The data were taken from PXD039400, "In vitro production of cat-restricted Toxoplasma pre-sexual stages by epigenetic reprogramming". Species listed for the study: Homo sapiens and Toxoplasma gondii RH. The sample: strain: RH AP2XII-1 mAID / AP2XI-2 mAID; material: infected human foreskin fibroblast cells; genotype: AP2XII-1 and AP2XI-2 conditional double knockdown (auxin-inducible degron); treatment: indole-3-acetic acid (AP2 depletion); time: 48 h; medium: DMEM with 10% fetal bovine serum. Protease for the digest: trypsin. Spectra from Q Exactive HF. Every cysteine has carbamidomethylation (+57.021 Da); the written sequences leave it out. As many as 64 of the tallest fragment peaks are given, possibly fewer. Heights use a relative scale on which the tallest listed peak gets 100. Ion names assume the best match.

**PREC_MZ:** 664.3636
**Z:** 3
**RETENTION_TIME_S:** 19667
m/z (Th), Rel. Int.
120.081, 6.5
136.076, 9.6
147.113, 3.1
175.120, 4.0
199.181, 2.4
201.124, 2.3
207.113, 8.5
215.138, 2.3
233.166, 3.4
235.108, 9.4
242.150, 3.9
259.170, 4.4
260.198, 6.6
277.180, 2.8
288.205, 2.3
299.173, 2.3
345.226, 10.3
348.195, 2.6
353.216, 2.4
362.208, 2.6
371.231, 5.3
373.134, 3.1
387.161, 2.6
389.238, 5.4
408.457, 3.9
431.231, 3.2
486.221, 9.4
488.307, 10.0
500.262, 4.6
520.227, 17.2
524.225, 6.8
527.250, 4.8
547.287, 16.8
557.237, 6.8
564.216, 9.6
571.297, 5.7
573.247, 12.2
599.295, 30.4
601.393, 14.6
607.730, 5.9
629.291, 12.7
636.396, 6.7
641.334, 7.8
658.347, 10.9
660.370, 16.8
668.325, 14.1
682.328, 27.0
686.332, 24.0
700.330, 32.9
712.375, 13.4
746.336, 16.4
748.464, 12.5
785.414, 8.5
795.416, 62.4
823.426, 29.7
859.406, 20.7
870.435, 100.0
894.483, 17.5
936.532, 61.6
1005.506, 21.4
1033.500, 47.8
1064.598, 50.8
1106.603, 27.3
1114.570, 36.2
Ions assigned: y1 +K 147.113; y2 +L 260.198; y3 +E 389.238; y4 +V 488.307; y5 +L 601.393; y6 +F 748.464; y8 +ST 936.532; y10 +GA 1064.598; b3 +LGA 242.150; b5 +ED 486.221; b6 +S 573.247; b7 +I 686.332; y3-H2O 371.231; b7-H2O 668.325; p-H2O^3+ 658.347; int LQG 299.173; int TFL 362.208; int GAED 373.134; F immonium 120.081
Top candidate: LGAEDSILQGASTFLVELK
ID confidence: secure, 99%
Modified residues: none | Calculated mass: 1990.0623 Da | Mass error: +3.4 ppm | Bond coverage: 12 of 18 | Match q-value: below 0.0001 | Residues the ladder does not order: L1-A3, E4-D5, L8-Q9, G10-A11, S12-T13
Probable co-eluting peptide: RDDLEALGYVLM(ox)YFNR (3+, m/z 664.33): y1 175.120; b3 387.161; y4 599.295; b5 629.291; b6 700.330; b8 870.435; b9 1033.500